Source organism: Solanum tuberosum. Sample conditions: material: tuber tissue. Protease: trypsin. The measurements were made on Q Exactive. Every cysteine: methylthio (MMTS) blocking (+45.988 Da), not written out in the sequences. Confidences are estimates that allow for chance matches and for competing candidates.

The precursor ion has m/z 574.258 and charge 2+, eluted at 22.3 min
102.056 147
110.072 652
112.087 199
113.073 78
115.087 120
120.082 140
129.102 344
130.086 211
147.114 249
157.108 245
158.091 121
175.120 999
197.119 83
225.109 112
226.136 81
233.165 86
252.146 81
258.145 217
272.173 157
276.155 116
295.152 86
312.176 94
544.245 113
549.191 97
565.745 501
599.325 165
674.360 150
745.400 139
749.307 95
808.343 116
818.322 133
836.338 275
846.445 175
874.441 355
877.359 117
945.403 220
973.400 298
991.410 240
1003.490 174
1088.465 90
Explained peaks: [(175.120, "y1 +R"), (312.176, "y2 +H"), (599.325, "y5 +SLS"), (877.359, "y7 +CE"), (991.410, "y8 +N"), (549.191, "b4"), (749.307, "b6 +SL"), (836.338, "b7 +S"), (973.400, "b8 +H"), (157.108, "y1-H2O"), (158.091, "y1-NH3"), (295.152, "y2-NH3"), (818.322, "b7-H2O"), (808.343, "a7"), (945.403, "a8"), (565.745, "precursor-NH3²⁺"), (102.056, "Imm-E"), (110.072, "Imm-H"), (112.087, "Imm-R-NH3")]
Top hit: RNCESLSHR, probability 99%
Chemical formula: C43H74N18O15S2
Calculated mass: 1146.5022 Da
Backbone bonds with an ion: 6 of 8
Order not shown by the fragments: C3-E4, S5-L6